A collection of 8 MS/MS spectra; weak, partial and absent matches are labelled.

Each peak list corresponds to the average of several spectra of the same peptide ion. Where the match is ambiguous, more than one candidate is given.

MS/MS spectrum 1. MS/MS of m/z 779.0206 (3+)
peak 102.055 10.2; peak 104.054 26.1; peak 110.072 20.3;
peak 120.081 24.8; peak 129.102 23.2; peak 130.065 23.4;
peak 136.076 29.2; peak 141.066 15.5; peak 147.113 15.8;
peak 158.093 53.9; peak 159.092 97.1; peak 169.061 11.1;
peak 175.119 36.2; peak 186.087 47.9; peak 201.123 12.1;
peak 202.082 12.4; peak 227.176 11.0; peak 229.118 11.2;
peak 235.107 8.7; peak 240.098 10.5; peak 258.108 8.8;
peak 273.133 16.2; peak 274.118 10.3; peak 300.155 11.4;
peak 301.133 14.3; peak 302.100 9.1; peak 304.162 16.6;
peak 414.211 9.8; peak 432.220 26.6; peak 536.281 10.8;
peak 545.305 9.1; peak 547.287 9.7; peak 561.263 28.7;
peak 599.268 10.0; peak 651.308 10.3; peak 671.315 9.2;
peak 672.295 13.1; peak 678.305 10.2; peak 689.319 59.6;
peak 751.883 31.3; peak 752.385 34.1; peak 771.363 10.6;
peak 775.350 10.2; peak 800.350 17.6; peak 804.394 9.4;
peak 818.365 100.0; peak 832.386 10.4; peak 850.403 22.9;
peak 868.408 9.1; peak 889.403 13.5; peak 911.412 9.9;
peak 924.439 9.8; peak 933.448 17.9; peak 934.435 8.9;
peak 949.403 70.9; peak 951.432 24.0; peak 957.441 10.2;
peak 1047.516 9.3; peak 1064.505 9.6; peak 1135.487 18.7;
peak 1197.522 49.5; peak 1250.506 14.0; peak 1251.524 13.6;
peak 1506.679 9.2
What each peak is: 1506.679 [y14], 924.439 [y17 2+ +LEV], 302.100 [b3 +N[Deamidated]AD], 868.408 [b17 2+], 235.107 [y2-H2O], 432.220 [y8-H2O 2+], 169.061 [b2-H2O], 102.055 [imm(E)], 110.072 [imm(H)], 120.081 [imm(F)]
Top candidate: N[Deamidated]ADGELEVTTTGHQGSHIFSSF (about even, 60%)

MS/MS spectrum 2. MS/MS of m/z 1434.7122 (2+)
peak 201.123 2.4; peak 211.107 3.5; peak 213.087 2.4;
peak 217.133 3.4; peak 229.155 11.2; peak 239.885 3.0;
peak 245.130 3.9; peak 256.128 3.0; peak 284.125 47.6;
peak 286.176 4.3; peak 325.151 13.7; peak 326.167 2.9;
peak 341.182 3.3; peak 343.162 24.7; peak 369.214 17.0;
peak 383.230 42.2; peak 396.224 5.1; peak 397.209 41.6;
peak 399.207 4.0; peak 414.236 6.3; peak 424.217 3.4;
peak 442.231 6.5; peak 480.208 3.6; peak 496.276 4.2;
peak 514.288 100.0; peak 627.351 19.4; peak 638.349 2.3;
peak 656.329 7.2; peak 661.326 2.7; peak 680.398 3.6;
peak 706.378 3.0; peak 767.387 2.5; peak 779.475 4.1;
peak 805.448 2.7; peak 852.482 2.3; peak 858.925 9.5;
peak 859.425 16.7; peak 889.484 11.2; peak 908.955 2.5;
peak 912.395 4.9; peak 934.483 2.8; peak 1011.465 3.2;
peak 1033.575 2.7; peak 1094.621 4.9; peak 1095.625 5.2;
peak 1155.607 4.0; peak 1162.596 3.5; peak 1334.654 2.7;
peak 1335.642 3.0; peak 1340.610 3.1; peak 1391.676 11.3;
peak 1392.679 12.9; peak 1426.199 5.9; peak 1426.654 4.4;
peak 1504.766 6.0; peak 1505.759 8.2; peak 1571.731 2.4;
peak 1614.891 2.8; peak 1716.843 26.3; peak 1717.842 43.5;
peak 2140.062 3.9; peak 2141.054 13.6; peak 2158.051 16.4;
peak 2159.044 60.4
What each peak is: 1095.625 [y9], 1614.891 [y13], 1155.607 [y19 2+], 912.395 [b8], 656.329 [y5-NH3], 1426.199 [parent-NH3 2+]
Top candidate: NMVVDTHDINDFIMKPLPN[Deamidated]HLFTR (about even, 50%); or NMVVDTHDIN[Deamidated]DFIMKPLPNHLFTR (less likely, 10%)
These differ only in where the modification sits.

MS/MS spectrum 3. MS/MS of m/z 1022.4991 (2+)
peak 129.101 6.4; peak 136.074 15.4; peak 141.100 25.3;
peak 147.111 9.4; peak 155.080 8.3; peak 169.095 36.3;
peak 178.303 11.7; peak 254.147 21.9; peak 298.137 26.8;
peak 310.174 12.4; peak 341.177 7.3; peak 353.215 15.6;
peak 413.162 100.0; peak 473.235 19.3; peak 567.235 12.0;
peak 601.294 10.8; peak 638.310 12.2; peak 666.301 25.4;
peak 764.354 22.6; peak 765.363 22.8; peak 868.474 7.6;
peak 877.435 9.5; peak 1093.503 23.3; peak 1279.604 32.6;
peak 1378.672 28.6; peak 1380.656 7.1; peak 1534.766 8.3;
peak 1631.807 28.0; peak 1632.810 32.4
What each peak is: 147.111 [y1 +K], 310.174 [y2 +Y], 473.235 [y3 +Y], 601.294 [y4 +Q], 764.354 [y5 +Y], 877.435 [y6 +I], 1093.503 [y8 +SE], 1279.604 [y10 +SV], 1378.672 [y11 +V], 1534.766 [y13 +GV], 1631.807 [y14 +P], 169.095 [b2 +PA], 298.137 [b3 +E], 413.162 [b4 +D], 567.235 [b6 +PG], 666.301 [b7 +V], 765.363 [b8 +V], 129.101 [y1-H2O], 141.100 [a2], 638.310 [a7], 155.080 [internal PG], 254.147 [internal PGV], 353.215 [internal PGVV], 136.074 [imm(Y)], 1632.810 [y14 isotope]
Top candidate: PAEDPGVVSVSEIYQYYK (almost certain, 99%)
Modifications: none | Chemical formula: C94H138N20O31 | Intensity explained: 94% | Organism: Escherichia coli

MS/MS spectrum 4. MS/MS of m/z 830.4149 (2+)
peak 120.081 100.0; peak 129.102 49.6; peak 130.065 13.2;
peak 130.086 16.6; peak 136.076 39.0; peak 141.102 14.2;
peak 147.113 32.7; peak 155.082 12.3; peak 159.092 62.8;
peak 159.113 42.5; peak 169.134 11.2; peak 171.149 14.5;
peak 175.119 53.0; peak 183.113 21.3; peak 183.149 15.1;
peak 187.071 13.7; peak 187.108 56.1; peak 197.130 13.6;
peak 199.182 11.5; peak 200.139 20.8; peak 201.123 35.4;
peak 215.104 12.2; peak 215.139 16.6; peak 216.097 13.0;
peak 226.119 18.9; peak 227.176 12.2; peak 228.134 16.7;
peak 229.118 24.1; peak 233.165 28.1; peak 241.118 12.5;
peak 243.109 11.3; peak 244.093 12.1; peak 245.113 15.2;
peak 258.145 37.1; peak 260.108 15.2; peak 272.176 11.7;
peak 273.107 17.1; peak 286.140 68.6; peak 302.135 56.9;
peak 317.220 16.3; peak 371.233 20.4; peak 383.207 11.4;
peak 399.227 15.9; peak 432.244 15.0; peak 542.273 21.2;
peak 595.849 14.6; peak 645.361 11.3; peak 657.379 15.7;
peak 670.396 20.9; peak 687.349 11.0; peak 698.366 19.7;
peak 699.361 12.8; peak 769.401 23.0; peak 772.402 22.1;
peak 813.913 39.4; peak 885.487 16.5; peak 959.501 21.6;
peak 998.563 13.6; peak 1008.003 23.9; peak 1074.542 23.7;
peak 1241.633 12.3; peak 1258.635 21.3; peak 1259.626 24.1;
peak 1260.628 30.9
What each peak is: 147.113 [y1 +K], 317.220 [y3 +GI], 432.244 [y4 +D], 645.361 [y6 +NV], 286.140 [b3 +N[Deamidated]GL], 399.227 [b4 +L], 129.102 [y1-H2O], 130.086 [y1-NH3], 258.145 [a3], 371.233 [a4], 159.092 [imm(W)]
Top candidate: N[Deamidated]GLLWDN[Deamidated]SLNVDGIK (highly likely, 85%)
Modifications: deamidation on N1 and deamidation on N7 | Chemical formula: C73H114N18O26 | Intensity explained: 23% | Organism: Escherichia coli

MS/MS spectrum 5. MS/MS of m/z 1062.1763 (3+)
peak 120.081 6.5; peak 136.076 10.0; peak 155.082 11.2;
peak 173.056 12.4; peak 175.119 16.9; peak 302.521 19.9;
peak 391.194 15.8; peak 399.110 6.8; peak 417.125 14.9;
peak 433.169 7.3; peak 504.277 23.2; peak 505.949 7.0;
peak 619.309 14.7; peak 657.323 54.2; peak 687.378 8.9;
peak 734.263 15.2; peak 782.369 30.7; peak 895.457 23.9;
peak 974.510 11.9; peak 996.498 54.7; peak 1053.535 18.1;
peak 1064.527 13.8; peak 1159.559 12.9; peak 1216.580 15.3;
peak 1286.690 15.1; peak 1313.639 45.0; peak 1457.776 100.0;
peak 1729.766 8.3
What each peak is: 175.119 [y1 +R], 391.194 [y3 +SE], 504.277 [y4 +L], 619.309 [y5 +D], 782.369 [y6 +Y], 895.457 [y7 +L], 996.498 [y8 +T], 1159.559 [y9 +Y], 1216.580 [y10 +G], 1313.639 [y11 +P], 657.323 [y11 2+], 1729.766 [y15], 155.082 [internal PG], 173.056 [internal DG], 417.125 [internal DGED], 433.169 [internal DPGY], 120.081 [imm(F)], 136.076 [imm(Y)]
Top candidate: PDEGIPAVC[Carbamidomethyl]FKLKDGEDPGYTLYDLSER (highly likely, 90%)
Modifications: carbamidomethylation on C9 | Chemical formula: C141H214N34O48S | Intensity explained: 64%

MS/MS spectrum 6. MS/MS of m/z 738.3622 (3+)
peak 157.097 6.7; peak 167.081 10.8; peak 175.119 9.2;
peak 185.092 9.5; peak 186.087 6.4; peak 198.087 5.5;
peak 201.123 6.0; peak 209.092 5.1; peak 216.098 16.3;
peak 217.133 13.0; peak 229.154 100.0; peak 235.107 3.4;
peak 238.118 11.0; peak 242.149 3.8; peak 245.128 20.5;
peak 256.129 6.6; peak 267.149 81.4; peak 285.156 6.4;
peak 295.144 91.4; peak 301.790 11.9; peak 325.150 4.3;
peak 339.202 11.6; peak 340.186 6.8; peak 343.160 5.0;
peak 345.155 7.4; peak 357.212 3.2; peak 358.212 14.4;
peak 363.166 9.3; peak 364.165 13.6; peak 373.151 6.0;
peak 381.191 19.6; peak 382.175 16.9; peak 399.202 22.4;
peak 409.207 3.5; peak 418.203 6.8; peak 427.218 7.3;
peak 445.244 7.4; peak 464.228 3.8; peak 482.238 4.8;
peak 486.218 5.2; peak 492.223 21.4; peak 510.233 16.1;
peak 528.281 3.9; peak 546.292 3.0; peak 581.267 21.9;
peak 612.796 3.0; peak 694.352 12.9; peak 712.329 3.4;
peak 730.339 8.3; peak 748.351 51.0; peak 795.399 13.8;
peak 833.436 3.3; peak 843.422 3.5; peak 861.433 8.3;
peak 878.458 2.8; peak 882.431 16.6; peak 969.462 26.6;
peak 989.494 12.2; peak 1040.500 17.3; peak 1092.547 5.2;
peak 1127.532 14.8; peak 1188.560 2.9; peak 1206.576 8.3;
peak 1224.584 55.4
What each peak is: 175.119 [y1 +R], 418.203 [y3 +NE], 581.267 [y4 +Y], 694.352 [y5 +L], 795.399 [y6 +T], 882.431 [y7 +S], 969.462 [y8 +S], 1040.500 [y9 +A], 1127.532 [y10 +S], 1224.584 [y11 +P], 612.796 [y11 2+], 245.128 [b2 +PF], 358.212 [b3 +L], 445.244 [b4 +S], 546.292 [b5 +T], 748.351 [b7 +SD], 861.433 [b8 +I], 989.494 [b9 +Q], 1206.576 [y11-H2O], 528.281 [b5-H2O], 730.339 [b7-H2O], 843.422 [b8-H2O], 217.133 [a2], 833.436 [a8], 238.118 [internal PSA-H2O], 256.129 [internal PSA], 339.202 [internal IQP], 343.160 [internal PSAS]
Top candidate: PFLSTSDIQPSASSTLYNER (almost certain, 99%)
Modifications: none | Chemical formula: C96H149N25O35 | Intensity explained: 41% | Organism: Escherichia coli

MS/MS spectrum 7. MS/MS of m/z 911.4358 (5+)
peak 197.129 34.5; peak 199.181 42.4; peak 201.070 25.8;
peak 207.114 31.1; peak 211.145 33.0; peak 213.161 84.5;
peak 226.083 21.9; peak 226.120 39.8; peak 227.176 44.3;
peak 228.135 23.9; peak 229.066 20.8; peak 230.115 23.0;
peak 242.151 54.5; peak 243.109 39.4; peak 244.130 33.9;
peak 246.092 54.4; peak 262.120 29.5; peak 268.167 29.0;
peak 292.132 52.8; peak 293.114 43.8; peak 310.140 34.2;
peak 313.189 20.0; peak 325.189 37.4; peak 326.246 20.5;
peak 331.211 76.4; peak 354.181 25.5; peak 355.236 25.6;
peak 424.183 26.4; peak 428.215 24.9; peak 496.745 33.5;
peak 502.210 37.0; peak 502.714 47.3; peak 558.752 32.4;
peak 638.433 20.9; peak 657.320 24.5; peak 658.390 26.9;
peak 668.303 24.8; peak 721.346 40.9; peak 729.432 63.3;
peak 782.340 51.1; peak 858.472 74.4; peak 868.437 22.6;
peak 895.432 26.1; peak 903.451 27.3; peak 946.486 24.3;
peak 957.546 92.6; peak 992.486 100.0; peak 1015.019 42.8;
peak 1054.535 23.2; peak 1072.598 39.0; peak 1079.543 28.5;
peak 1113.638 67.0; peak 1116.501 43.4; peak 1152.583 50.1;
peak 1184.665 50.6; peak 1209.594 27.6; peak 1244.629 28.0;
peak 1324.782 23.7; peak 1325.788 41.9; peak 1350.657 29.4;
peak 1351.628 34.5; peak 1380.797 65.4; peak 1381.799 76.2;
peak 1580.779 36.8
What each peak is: 668.303 [y5], 782.340 [y6 +N], 895.432 [y7 +L], 992.486 [y8 +P], 496.745 [y8 2+], 1350.657 [y12], 1152.583 [y20 2+], 1244.629 [y22 2+ +AL], 868.437 [y23 3+ +D], 1580.779 [y28 2+], 246.092 [b2 +MN], 229.066 [b2-NH3], 1351.628 [b24-H2O 2+], 325.189 [internal PLN]
Top candidate: MNN[Deamidated]SAFTFQTLHPDTIMDALFEHGIRVDSGLTPLNSYENR (highly likely, 85%); or MN[Deamidated]NSAFTFQTLHPDTIMDALFEHGIRVDSGLTPLNSYENR (less likely, 5%)
These differ only in where the modification sits.
Modifications: deamidation on N3 | Chemical formula: C199H302N54O65S2 | Intensity explained: 22% | Organism: Escherichia coli

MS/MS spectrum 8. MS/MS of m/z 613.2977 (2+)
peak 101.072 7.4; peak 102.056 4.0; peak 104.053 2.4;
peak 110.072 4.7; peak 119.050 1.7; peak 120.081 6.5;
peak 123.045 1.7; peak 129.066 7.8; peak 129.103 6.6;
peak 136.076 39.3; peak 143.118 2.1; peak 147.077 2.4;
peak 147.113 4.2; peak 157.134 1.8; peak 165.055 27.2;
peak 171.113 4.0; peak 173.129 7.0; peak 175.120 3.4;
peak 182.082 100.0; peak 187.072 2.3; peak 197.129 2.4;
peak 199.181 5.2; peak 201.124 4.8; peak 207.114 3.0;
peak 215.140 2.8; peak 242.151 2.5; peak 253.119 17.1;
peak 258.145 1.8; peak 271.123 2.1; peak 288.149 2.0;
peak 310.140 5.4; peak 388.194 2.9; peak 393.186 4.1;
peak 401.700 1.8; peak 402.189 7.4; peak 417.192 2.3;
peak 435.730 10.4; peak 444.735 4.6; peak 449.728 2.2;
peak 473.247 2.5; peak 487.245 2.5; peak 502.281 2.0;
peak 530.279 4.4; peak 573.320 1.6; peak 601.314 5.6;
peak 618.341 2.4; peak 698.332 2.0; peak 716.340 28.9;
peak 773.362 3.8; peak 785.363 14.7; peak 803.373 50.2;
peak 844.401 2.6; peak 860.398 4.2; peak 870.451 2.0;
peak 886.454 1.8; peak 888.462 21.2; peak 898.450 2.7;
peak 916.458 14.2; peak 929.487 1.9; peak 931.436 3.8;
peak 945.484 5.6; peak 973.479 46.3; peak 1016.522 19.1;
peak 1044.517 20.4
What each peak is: 182.082 [y1 +Y], 253.119 [y2 +A], 310.140 [y3 +G], 288.149 [b2 +MR], 417.192 [b3 +E], 530.279 [b4 +I], 601.314 [b5 +A], 716.340 [b6 +D], 803.373 [b7 +S], 402.189 [b7 2+], 916.458 [b8 +I], 973.479 [b9 +G], 487.245 [b9 2+], 1044.517 [b10 +A], 271.123 [b2-NH3], 698.332 [b6-H2O], 785.363 [b7-H2O], 393.186 [b7-H2O 2+], 898.450 [b8-H2O], 449.728 [b8-H2O 2+], 502.281 [a4], 573.320 [a5], 888.462 [a8], 945.484 [a9], 1016.522 [a10], 101.072 [internal GA-CO], 129.066 [internal GA], 143.118 [internal IG-CO], 171.113 [internal IG], 173.129 [internal SI-CO], 187.072 [internal AD], 201.124 [internal SI], 242.151 [internal IGA], 258.145 [internal SIG], 102.056 [imm(E)], 104.053 [imm(M)], 136.076 [imm(Y)]
Top candidate: MREIADSIGAY (almost certain, 99%)
Modifications: none | Chemical formula: C52H84N14O18S | Intensity explained: 80% | Organism: Escherichia coli

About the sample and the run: The sample material stems from Escherichia coli. Fragmentation: HCD.